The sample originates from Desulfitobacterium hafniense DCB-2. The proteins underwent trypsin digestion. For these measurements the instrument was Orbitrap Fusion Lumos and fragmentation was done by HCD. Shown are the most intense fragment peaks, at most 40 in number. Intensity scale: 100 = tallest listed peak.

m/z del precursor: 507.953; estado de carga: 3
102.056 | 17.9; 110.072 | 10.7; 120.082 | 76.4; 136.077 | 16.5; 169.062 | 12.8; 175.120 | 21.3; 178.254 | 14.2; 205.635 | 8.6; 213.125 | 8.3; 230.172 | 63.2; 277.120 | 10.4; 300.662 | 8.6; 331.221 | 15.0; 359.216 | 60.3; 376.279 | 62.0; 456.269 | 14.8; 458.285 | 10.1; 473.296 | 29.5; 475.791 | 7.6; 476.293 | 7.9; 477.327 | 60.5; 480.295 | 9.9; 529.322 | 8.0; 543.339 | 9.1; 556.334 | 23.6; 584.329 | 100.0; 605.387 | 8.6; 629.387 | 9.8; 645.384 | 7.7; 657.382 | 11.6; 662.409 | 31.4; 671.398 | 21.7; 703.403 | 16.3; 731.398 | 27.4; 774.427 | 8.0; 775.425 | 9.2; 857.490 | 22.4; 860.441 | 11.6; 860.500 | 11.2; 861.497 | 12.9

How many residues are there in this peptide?
9 amino acid residues.

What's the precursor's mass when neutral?
(m/z − 1.00728) × 3 = 1520.837 Da.

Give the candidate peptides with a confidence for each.
* (tmt)-EPQFEGQTK(tmt) (prob. 99%)

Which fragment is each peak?
y1	376.279
y2	477.327
y3	605.387
y4	662.409
b1	359.216
b2	456.269
b3	584.329
b4	731.398
b5	860.441
y4-NH3	645.384
y5-NH3	774.427
a1	331.221
a3	556.334
a4	703.403
int. FE	277.120
immonium E	102.056
immonium F	120.082
whole tag	230.172

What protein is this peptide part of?
DNA gyrase subunit B (gyrB, B8FXX0), residues 340 to 348 (other genes whose proteins hold it: 1).